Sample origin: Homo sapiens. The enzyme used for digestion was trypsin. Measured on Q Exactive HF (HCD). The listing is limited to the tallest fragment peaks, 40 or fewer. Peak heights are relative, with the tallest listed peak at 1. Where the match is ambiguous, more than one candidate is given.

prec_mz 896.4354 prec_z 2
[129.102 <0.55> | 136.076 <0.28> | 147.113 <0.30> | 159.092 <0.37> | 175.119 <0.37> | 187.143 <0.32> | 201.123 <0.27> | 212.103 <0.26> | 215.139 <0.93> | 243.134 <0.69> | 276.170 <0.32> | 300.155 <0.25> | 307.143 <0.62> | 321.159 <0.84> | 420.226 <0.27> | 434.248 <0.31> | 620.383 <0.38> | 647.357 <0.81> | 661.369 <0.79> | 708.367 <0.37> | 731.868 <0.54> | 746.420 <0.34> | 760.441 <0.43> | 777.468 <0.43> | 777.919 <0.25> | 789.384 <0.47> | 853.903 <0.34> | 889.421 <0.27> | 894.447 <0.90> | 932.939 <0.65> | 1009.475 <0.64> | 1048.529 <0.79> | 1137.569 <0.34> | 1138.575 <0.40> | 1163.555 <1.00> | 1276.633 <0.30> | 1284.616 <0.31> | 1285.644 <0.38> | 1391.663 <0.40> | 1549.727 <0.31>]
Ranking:
  LEGTDLDC[+57.0215]QVGGLIC[+71.0371]K - high, 90%
Monoisotopic mass: 1790.8543 Da
Precursor error: +1.1 ppm
Share of listed intensity explained: 42%
Bonds covered: 11 of 15
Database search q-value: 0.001
Organism: Homo sapiens
Labelled peaks: {"y1-H2O": 129.102, "y1": 147.113, "a2": 215.139, "b2": 243.134, "b3": 300.155, "y2": 321.159, "y3": 434.248, "y6": 661.369, "y7": 760.441, "y9": 1048.529, "y10": 1163.555, "y11": 1276.633, "y12": 1391.663, "y14": 1549.727}